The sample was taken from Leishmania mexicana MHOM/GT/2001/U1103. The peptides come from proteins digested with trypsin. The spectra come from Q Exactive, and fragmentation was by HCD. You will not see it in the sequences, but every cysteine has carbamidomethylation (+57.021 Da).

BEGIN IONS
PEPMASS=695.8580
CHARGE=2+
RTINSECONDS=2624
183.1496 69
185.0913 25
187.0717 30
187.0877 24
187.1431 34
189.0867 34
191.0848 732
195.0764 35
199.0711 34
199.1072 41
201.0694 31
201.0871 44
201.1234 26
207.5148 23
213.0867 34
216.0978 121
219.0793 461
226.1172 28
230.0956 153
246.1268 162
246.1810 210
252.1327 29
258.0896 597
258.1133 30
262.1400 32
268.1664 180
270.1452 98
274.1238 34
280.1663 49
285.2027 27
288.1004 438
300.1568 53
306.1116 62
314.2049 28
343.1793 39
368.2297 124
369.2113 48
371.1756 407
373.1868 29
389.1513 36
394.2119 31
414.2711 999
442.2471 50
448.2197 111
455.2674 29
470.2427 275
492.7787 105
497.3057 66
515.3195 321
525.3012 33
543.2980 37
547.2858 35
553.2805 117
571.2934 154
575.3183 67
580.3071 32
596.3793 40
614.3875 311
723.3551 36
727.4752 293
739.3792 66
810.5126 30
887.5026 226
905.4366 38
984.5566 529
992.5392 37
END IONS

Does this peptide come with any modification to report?
Nope.

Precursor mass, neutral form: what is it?
Subtract 1.00728 from the m/z and multiply the result by 2: 1389.701 Da.

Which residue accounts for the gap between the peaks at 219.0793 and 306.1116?
The interval measures 87.0323 and matches serine (S), residue mass 87.0320.

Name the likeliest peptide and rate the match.
SMSTPCIVTPAVK (prob. 0.99)

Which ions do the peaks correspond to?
{"y4": 414.2711, "a2": 191.0848, "PC internal": 258.0896, "y9": 984.5566, "b2": 219.0793, "b3-H2O": 288.1004, "PCI internal": 371.1756, "y5": 515.3195, "y6": 614.3875, "y7": 727.4752, "PCIV internal": 470.2427, "y8": 887.5026, "y2": 246.1810, "PAV internal": 268.1664, "CI-CO internal": 246.1268, "PCIVT internal": 571.2934, "PC-CO internal": 230.0956, "y9^2": 492.7787, "TPA internal": 270.1452, "y5-H2O": 497.3057, "b3": 306.1116, "VTPA internal": 369.2113, "TP internal": 199.1072, "y6-H2O": 596.3793, "b4-H2O": 389.1513, "ST internal": 189.0867, "CI internal": 274.1238, "b2-H2O": 201.0694, "TPA-H2O internal": 252.1327, "IVT internal": 314.2049, "VT internal": 201.1234}

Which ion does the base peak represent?
mz=414.2711; ion=y4; description=the last 4 residues (PAVK), charge 1+

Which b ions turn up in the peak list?
b2 and b3.